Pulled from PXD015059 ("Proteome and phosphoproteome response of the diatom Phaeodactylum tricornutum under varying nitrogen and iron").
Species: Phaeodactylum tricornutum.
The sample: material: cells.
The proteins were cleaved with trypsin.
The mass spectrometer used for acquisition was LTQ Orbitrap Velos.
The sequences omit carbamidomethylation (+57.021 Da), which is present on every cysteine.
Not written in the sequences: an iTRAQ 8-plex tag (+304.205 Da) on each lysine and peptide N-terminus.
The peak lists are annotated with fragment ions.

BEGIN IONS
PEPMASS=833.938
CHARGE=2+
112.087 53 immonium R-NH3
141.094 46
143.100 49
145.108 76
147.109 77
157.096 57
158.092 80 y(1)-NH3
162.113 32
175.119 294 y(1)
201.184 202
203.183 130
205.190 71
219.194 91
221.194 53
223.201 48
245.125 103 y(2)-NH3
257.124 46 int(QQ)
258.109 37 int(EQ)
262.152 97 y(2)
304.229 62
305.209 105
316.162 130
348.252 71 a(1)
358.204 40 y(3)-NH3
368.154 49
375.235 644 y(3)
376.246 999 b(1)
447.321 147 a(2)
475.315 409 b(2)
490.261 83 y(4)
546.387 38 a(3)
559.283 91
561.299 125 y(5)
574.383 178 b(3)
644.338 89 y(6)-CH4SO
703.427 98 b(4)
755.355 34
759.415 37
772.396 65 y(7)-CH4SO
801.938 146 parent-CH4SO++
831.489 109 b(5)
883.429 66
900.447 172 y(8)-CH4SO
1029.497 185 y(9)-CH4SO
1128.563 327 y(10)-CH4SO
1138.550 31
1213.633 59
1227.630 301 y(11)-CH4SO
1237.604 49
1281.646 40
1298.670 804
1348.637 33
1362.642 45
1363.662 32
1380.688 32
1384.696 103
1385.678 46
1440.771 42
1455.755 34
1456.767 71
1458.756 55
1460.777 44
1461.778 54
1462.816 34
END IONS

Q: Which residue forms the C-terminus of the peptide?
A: Arginine, R.

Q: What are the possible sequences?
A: AVVEQQM[Oxidation]ADLSR (high, 99%)